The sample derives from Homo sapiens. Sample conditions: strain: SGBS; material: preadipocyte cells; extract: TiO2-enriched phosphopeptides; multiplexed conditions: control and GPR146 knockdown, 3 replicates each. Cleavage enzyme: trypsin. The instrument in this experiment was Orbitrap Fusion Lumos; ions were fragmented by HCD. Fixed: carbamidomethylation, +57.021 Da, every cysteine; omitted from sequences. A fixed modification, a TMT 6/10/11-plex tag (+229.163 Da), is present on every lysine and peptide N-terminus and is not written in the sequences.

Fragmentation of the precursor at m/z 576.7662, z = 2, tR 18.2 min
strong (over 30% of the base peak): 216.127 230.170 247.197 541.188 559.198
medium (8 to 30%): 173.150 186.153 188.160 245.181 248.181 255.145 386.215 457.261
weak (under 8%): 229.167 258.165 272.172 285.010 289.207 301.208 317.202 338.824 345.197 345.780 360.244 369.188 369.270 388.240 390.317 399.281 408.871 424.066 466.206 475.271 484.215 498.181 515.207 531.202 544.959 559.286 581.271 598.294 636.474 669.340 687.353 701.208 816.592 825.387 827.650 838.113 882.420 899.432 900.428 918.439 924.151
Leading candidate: SAS[Phospho]PDGGPR (99%)
Formula: C41[13C]4H75N13[15N]O19P | Calculated monoisotopic mass: 1151.5175 Da | Precursor mass error: +0.3 ppm | Bond coverage: 5 of 8 | Protein: GRB10-interacting GYF protein 1 (GIGYF1, O75420)
Matched peaks: 230.170 (whole tag), 386.215 (y4+), 255.145 (y2-NH3+), 457.261 (b3-H3PO4+), 369.188 (y4-NH3+), 317.202 (b1+), 388.240 (b2+), 272.172 (y2+), 289.207 (a1+), 669.340 (b5-H3PO4+), 598.294 (y6+), 484.215 (y5-NH3+), 581.271 (y6-NH3+), 360.244 (a2+)